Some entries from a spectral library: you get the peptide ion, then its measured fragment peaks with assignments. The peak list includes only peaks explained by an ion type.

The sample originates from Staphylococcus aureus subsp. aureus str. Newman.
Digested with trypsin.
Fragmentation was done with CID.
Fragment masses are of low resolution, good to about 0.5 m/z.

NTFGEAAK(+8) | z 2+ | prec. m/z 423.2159
- 188.1 (254) a2
- 216.1 (648) b2
- 366.2 (300) y7 2+
- 414.2 (9999) precursor-H2O 2+
- 483.3 (825) y5
- 613.4 (358) y6-NH3
- 630.3 (2590) y6
Certainty: 0.95

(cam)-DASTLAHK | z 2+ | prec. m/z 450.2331
- 145.1 (306) a1
- 216.2 (2795) a2
- 244.1 (2086) b2
- 266.2 (274) y2-H2O
- 284.3 (341) y2
- 337.3 (267) y3-H2O
- 355.3 (1205) y3
- 364.2 (3152) y7 2+
- 432.3 (2361) b4
- 433.4 (308) b4 iso1
- 441.3 (7846) precursor-H2O 2+
- 468.3 (652) y4
- 527.3 (494) b5-H2O
- 545.4 (253) b5
- 569.5 (1664) y5
- 570.4 (161) y5 iso1
- 638.4 (745) y6-H2O
- 656.5 (9999) y6
- 657.5 (289) y6 iso1
- 727.6 (202) y7
- 753.4 (781) b7
Certainty: 0.85

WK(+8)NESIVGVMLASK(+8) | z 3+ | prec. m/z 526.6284
- 313.3 (597) y3
- 383.7 (1324) b6 2+
- 406.8 (4502) y8 2+
- 419.2 (2368) b3-H2O
- 426.3 (1199) y4
- 433.1 (3095) b7 2+
- 461.7 (1267) b8 2+
- 463.4 (504) y9 2+
- 511.2 (1606) b9 2+
- 557.4 (3047) y5
- 633.6 (869) b11 2+
- 653.2 (993) b5
- 656.4 (2055) y6
- 657.5 (637) y6 iso1
- 668.9 (792) b12 2+
- 712.5 (1957) b13 2+
- 713.4 (9999) y7
- 766.4 (4868) b6
- 812.5 (3247) y8
- 865.6 (658) b7
- 922.6 (694) b8
Certainty: 0.99